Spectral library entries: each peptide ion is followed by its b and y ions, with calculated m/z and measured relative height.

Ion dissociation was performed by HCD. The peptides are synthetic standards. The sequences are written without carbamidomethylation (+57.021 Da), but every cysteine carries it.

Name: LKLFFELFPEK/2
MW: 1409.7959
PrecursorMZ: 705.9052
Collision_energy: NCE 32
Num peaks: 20
147.113 13 y1
242.186 53 b2
276.155 6 y2
355.270 28 b3
373.208 100 y3
502.339 5 b4
520.277 29 y4
528.774 1 y8^2+
633.361 11 y5
649.363 26 y10^2+
762.403 12 y6
778.450 4 b6
891.534 4 b7
909.472 26 y7
1038.602 7 b8
1056.540 39 y8
1135.655 1 b9
1169.624 54 y9
1264.698 1 b10
1297.719 1 y10

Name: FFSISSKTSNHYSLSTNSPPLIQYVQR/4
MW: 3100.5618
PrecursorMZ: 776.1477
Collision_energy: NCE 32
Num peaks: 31
175.119 19 y1
295.144 20 b2
303.178 7 y2
347.188 2 y5^2+
382.176 16 b3
402.246 14 y3
403.730 2 y6^2+
508.798 15 y8^2+
557.324 100 y9^2+
565.309 31 y4
582.292 3 b5
618.804 2 b11^2+
663.650 5 b18^3+
669.324 3 b6
693.368 47 y5
700.336 4 b12^2+
728.352 4 b20^3+
743.852 5 b13^2+
800.394 10 b14^2+
806.452 34 y6
808.444 3 y14^2+
843.910 8 b15^2+
846.427 3 b23^3+
894.434 6 b16^2+
919.536 14 y7
951.455 16 b17^2+
994.971 16 b18^2+
1016.589 60 y8
1099.542 4 b10
1113.641 13 y9
1148.566 5 b21^2+

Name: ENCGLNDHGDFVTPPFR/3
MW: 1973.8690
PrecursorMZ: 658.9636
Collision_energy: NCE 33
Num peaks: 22
175.119 10 y1
244.093 5 b2
258.650 20 y4^2+
309.174 1 y5^2+
322.187 2 y2
404.123 1 b3
419.240 21 y3
516.293 100 y4
586.796 13 y10^2+
617.341 56 y5
644.309 4 y11^2+
701.331 13 y12^2+
716.409 15 y6
757.873 6 y13^2+
786.384 21 y14^2+
863.477 14 y7
866.399 13 y15^2+
978.504 8 y8
1035.526 23 y9
1172.585 5 y10
1259.475 1 b11
1287.612 3 y11

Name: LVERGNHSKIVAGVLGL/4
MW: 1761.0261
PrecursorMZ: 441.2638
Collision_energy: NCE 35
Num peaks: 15
132.102 100 y1
189.123 60 y2
213.160 21 b2
403.717 9 b7^2+
447.233 8 b8^2+
454.593 4 b13^3+
511.281 18 b9^2+
567.823 17 b10^2+
617.357 11 b11^2+
652.875 7 b12^2+
669.368 11 b6
681.386 57 b13^2+
730.920 22 b14^2+
806.427 22 b7
893.459 15 b8

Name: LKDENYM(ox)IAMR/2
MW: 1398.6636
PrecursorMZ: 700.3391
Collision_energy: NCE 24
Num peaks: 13
242.186 38 b2
306.159 6 y2
357.213 14 b3
377.197 16 y3
486.256 11 b4
490.281 6 y4
637.316 15 y5
643.797 56 y10^2+
763.362 3 b6
800.379 14 y6
914.422 20 y7
1043.465 15 y8
1158.492 100 y9

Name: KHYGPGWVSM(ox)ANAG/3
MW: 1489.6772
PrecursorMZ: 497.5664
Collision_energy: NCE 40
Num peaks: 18
147.076 100 y2
243.627 8 b4^2+
261.119 10 y3
266.161 52 b2
292.153 7 b5^2+
320.664 9 b6^2+
413.703 85 b7^2+
429.224 55 b3
463.238 56 b8^2+
486.246 49 b4
506.754 52 b9^2+
580.271 36 b10^2+
583.299 14 b5
615.790 12 b11^2+
640.320 44 b6
826.399 72 b7
925.468 27 b8
1012.500 10 b9

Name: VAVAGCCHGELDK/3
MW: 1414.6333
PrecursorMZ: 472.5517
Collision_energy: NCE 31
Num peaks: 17
147.113 33 y1
171.113 70 b2
262.140 21 y2
270.181 4 b3
375.224 10 y3
429.692 2 y7^2+
509.708 15 y8^2+
538.218 50 y9^2+
561.288 23 y5
573.737 100 y10^2+
623.271 43 y11^2+
658.790 18 y12^2+
698.347 17 y6
858.377 19 y7
1018.408 9 y8
1075.430 27 y9
1146.467 18 y10

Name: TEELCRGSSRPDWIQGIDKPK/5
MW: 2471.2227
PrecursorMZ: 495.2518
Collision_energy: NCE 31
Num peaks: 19
147.113 18 y1
231.098 47 b2
244.166 43 y2
300.689 4 y5^2+
329.200 7 y6^2+
360.140 6 b3
372.261 21 y3
393.229 7 y7^2+
463.546 9 b12^3+
487.287 75 y4
525.572 9 b13^3+
563.267 4 b14^3+
637.301 3 b11^2+
657.393 100 y6
667.343 8 y17^3+
694.815 30 b12^2+
705.037 5 y18^3+
787.854 44 b13^2+
789.356 5 b6

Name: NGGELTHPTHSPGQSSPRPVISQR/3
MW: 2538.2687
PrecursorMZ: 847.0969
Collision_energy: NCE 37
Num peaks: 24
172.072 5 b2
175.119 11 y1
229.093 5 b3
303.178 1 y2
358.136 12 b4
390.210 2 y3
471.220 2 b5
476.788 3 y8^2+
503.294 1 y4
572.267 4 b6
656.360 1 y12^2+
699.415 10 y6
704.886 20 y13^2+
709.326 7 b7
748.402 12 y14^2+
806.379 1 b8
816.932 14 y15^2+
867.456 11 y16^2+
915.982 100 y17^2+
952.569 1 y8
984.512 12 y18^2+
1035.035 6 y19^2+
1044.486 1 b10
1091.577 3 y20^2+

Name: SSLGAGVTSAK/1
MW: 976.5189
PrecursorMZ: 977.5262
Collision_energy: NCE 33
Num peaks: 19
147.113 10 y1
175.071 3 b2
218.150 11 y2
288.155 4 b3
305.182 31 y3
345.177 14 b4
406.230 100 y4
416.214 13 b5
473.235 24 b6
505.298 22 y5
562.320 58 y6
572.304 17 b7
633.357 19 y7
673.352 12 b8
690.378 46 y8
760.384 4 b9
803.462 24 y9
831.421 7 b10
890.494 6 y10

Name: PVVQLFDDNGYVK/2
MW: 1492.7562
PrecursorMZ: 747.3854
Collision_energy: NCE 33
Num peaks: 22
147.113 10 y1
197.128 100 b2
246.181 9 y2
296.197 33 b3
409.245 4 y3
424.255 26 b4
466.266 11 y4
479.219 1 y8^2+
537.340 9 b5
580.309 17 y5
684.408 2 b6
695.336 15 y6
799.435 2 b7
810.363 18 y7
914.462 2 b8
957.431 38 y8
1070.515 29 y9
1085.526 3 b10
1198.574 15 y10
1248.589 1 b11
1297.642 28 y11
1396.711 5 y12

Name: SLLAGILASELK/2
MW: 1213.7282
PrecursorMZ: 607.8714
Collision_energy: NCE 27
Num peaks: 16
147.113 4 y1
201.123 71 b2
260.197 7 y2
314.207 55 b3
385.245 17 b4
389.239 3 y3
442.266 10 b5
476.271 13 y4
507.813 17 y10^2+
547.309 26 y5
555.350 7 b6
660.393 45 y6
773.477 11 y7
830.498 100 y8
901.535 99 y9
1014.619 54 y10

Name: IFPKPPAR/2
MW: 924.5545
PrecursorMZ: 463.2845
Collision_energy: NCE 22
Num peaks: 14
175.119 1 y1
220.634 1 y4^2+
261.160 13 b2
284.682 1 y5^2+
333.208 100 y6^2+
343.209 1 y3
358.213 1 b3
406.742 13 y7^2+
440.262 22 y4
486.307 1 b4
568.357 2 y5
665.409 34 y6
751.450 1 b7
812.478 1 y7